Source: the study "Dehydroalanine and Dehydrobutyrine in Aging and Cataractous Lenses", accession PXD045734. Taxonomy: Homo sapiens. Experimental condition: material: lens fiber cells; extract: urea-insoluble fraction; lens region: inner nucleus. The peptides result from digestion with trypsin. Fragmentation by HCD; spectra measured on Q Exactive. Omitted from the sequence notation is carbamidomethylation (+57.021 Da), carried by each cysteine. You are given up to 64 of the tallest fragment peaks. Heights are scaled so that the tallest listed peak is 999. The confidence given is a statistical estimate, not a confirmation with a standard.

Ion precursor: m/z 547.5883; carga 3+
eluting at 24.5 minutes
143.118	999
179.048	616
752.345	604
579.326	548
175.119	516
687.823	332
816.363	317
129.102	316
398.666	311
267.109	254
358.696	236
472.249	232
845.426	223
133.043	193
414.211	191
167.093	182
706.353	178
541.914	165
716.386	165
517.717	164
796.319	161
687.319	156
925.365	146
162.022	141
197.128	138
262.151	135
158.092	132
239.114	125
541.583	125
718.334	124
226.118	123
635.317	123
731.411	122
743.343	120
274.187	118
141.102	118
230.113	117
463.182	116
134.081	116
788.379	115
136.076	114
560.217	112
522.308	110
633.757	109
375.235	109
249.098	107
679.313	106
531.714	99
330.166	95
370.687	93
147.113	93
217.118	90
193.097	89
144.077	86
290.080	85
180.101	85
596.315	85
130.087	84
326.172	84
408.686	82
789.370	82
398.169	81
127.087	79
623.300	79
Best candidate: HEERQ[Deamidated]DEHGFISR
ID confidence: fairly high, 90%
PTMs: deamidation on Q5; Molecular formula: C68H101N23O25; Calculated mass: 1639.7339 Da; Matched intensity: 46%; Bonds covered: 10 of 12; Measured neutral mass: 1639.743 Da
Peak annotations:
158.092  y1-17
175.119  y1
239.114  a2
249.098  b2-18
262.151  y2
267.109  b2
358.696  y6(2+)
375.235  y3
398.666  b6(2+)
414.211  y7-18(2+)
463.182  b7(2+)
522.308  y4
531.714  b8(2+)
541.583  prec-18(3+)
541.914  prec-17(3+)
579.326  y5
623.300  y10(2+)
633.757  b10(2+)
679.313  y11-17(2+)
687.823  y11(2+)
716.386  y6
743.343  y12-18(2+)
752.345  y12(2+)
796.319  b6
845.426  y7
925.365  b7